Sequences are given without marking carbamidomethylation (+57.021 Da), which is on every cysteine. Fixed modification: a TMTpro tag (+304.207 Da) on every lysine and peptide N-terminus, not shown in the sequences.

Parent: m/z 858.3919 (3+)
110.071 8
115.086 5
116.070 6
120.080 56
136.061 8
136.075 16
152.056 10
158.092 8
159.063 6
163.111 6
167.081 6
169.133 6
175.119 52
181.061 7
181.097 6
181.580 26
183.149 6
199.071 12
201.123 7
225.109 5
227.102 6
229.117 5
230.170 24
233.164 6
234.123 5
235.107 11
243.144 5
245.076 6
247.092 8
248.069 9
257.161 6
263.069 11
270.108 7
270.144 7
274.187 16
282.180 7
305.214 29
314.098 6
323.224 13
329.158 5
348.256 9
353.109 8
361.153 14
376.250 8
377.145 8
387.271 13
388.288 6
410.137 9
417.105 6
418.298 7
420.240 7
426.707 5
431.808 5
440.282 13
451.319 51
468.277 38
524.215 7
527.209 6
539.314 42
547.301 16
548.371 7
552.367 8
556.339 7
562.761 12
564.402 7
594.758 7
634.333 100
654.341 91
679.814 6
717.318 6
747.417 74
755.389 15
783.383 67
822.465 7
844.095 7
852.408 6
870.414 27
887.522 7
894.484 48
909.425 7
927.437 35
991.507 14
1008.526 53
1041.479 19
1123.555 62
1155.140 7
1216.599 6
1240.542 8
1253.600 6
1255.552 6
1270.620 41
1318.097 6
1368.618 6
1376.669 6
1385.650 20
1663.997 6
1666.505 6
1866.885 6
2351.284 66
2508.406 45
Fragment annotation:
175.119	y1
274.187	y2
387.271	y3
547.301	y4
634.333	y5
747.417	y6
894.484	y7
1008.526	y8
1123.555	y9
1270.620	y10
1385.650	y11
468.277	b1
539.314	b2
654.341	b3
783.383	b4
870.414	b5
927.437	b6
1041.479	b7
158.092	y1-NH3
257.161	y2-NH3
991.507	y8-NH3
1253.600	y10-NH3
1368.618	y11-NH3
852.408	b5-H2O
909.425	b6-H2O
440.282	a1
755.389	a4
201.123	internal-IS
245.076	internal-DE
248.069	internal-SC
263.069	internal-M[+15.9949]D
361.153	internal-ISC
377.145	internal-FDN
410.137	internal-M[+15.9949]DF
524.215	internal-FDNF
120.080	immonium F
136.075	immonium Y
305.214	cleaved tag
Suggested sequence: YADESGNM[+15.9949]DFDNFISCLVR (confident)
PTMs: oxidation on M8; Molecular formula: C104[13C]7H166N26[15N]2O38S2; Calculated monoisotopic mass: 2572.1535 Da; Precursor mass error: +0.2 ppm; Share of listed intensity explained: 64%; Backbone bonds with an ion: 18 of 18; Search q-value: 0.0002; Measured neutral mass: 2572.154 Da; Residues the ladder does not order: none

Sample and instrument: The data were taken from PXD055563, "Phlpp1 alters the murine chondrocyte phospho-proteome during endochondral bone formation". Sample source (organism): Mus musculus. Digestion: trypsin. The spectra were recorded on Orbitrap Fusion Lumos.